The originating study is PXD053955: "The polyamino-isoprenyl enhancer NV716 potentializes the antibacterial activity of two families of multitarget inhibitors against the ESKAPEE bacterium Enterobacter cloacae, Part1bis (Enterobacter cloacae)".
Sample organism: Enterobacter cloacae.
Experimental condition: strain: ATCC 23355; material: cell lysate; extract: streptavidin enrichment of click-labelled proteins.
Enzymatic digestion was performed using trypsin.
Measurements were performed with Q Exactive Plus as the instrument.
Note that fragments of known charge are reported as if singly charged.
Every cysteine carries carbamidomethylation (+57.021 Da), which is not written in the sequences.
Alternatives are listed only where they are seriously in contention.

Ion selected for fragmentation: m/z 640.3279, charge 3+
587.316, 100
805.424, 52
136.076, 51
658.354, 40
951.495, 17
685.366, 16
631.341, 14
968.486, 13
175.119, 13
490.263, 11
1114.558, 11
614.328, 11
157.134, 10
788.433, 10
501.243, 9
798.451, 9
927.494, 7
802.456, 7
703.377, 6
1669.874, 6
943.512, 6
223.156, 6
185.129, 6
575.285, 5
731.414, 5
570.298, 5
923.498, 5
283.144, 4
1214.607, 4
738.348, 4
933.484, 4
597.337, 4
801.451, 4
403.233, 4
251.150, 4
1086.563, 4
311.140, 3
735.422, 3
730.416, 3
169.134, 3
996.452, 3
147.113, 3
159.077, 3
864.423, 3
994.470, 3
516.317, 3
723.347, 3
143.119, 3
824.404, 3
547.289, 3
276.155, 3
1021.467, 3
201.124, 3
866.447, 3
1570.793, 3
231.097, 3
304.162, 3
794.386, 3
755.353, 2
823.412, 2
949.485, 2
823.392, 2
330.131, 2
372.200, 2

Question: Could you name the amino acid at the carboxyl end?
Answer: Residue: arginine (R).

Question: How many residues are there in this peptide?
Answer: Length: 17 residues.

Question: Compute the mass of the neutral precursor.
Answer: Evaluating 3 × (m/z − 1.00728) gives 1917.962 Da.

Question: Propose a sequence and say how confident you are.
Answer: FTKPVTGGYYFAPSVER - very strong

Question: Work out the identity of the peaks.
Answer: 136.076 imm(Y) | 159.077 TG internal | 175.119 y1 | 201.124 VT internal | 283.144 YF-CO internal | 304.162 y2 | 311.140 YF internal | 403.233 y3 | 490.263 y4 | 575.285 PVTGGY internal | 587.316 y5 | 658.354 y6 | 731.414 b7 | 788.433 b8 | 805.424 y7 | 864.423 b16-NH3++ | 923.498 a9 | 933.484 b9-H2O | 951.495 b9 | 968.486 y8 | 1086.563 a10 | 1114.558 b10

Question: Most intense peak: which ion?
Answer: The ion y5 gives the peak at m/z 587.316; it corresponds to the last 5 residues (PSVER), charge 1+.

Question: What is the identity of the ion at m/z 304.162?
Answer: The peak at m/z 304.162 is assigned to y2, which represents the last 2 residues (ER), charge 1+.